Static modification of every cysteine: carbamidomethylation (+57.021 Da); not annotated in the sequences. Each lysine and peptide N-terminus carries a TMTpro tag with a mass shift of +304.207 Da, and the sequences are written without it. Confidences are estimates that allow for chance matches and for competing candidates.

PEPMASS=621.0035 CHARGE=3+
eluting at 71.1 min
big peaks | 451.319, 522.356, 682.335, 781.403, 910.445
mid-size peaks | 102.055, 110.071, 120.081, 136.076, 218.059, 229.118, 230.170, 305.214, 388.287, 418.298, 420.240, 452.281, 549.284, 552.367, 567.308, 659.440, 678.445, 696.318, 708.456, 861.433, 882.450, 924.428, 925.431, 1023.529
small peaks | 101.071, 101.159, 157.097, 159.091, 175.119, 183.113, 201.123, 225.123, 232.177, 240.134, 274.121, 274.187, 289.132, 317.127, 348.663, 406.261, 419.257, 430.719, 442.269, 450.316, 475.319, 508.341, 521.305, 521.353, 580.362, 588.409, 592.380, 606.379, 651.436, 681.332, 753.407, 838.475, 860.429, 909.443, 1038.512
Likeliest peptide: FDDVELCGVAK (0.99)
Calculated monoisotopic mass: 1859.9948 Da
Precursor mass error: -3.3 ppm
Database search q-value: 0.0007
Measured neutral mass: 1859.989 Da
Fragment ions: 910.45 = b5, 451.32 = y1, 682.34 = b3, 522.36 = y2, 781.40 = b4, 102.06 = immonium E, 305.21 = cleaved tag, 678.45 = y4, 120.08 = immonium F, 218.06 = int(CG), 1023.53 = b6, 567.31 = b2, 882.45 = a5, 229.12 = int(VE), 452.28 = b1, 317.13 = int(CGV), 838.48 = y5, 201.12 = int(VE-CO), 753.41 = a4, 274.12 = int(LC), 157.10 = int(GV)

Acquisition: The sample was taken from Arabidopsis thaliana. Sample conditions: material: seedlings; medium: MS solid medium. Enzymatic digestion was performed using trypsin. Peptides were fragmented with HCD and the spectra were recorded on Q Exactive HF.